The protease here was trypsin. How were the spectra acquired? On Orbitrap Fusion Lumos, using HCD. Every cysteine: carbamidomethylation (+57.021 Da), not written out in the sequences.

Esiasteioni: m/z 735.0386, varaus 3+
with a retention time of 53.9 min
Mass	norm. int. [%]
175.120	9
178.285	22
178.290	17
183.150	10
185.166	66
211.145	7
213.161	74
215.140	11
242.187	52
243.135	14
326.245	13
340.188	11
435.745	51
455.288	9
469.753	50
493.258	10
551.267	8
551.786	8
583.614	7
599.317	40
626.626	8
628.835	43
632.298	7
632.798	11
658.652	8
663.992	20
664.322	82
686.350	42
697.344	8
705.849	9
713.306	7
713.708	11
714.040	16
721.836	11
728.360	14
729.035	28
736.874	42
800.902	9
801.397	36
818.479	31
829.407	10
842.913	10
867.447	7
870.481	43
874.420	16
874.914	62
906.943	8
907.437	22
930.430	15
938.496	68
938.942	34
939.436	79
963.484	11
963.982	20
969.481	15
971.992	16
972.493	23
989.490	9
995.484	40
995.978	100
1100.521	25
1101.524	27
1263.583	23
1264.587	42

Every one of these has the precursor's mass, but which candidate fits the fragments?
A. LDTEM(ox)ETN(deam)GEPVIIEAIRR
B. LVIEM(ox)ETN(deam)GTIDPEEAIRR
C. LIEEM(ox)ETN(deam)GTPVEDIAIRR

B. b and y ions with a match: 1 for A, 14 for B and 2 for C.

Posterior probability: 0.99
Fragment matches: 175.120 y1; 185.166 a2; 213.161 b2; 215.140 int TI; 243.135 int IE; 326.245 b3; 435.745 y7²⁺; 455.288 b4; 493.258 y8²⁺; 626.626 y16³⁺; 628.835 y11²⁺; 664.322 y17³⁺; 686.350 y12²⁺; 697.344 y18³⁺; 713.708 precursor-CH4SO³⁺; 714.040 precursor-CH4SO³⁺ M+1; 728.360 y13-NH3²⁺; 729.035 precursor-H2O³⁺; 736.874 y13²⁺; 801.397 y14²⁺; 842.913 y15-CH4SO²⁺; 870.481 y7; 874.914 y15²⁺; 907.437 y16-CH4SO²⁺; 939.436 y16²⁺; 963.982 y17-CH4SO²⁺; 995.978 y17²⁺